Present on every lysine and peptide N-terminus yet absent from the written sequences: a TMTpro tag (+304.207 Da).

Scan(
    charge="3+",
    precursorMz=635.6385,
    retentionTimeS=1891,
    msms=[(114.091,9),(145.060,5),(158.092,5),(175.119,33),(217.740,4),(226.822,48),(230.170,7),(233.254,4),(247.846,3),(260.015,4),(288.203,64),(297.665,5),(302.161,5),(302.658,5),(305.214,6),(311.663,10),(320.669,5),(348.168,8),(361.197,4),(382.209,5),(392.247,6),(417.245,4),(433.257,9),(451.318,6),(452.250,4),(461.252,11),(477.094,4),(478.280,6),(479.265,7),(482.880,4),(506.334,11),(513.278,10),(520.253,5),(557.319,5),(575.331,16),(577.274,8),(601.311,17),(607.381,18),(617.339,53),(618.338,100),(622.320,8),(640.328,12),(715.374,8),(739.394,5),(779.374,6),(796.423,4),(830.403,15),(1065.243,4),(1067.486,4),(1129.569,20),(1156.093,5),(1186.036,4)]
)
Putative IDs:
#1 M[Oxidation]TSVGSQDTTGPM[Oxidation]TR, 90%
Molecular formula: C69[13C]7H130N20[15N]2O30S2
Theoretical neutral mass: 1903.8940 Da
Explained intensity: 20%
Bond coverage: 8 of 14
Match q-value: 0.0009
Observed mass: 1903.894 Da
Order taken from the database: T2-S3, S6-D8, P12-T14
Peak annotations: 175.119 is y1; 830.403 is y8-CH4SO; 640.328 is b3; 513.278 is y5-CH4SO; 715.374 is y7-CH4SO; 622.320 is b3-H2O; 577.274 is y5; 779.374 is y7; 305.214 is tag ion; 158.092 is y1-NH3; 739.394 is b4; 520.253 is y4; 452.250 is b1; 796.423 is b5

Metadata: The digest was prepared with trypsin. The measurements were made on Orbitrap Fusion Lumos.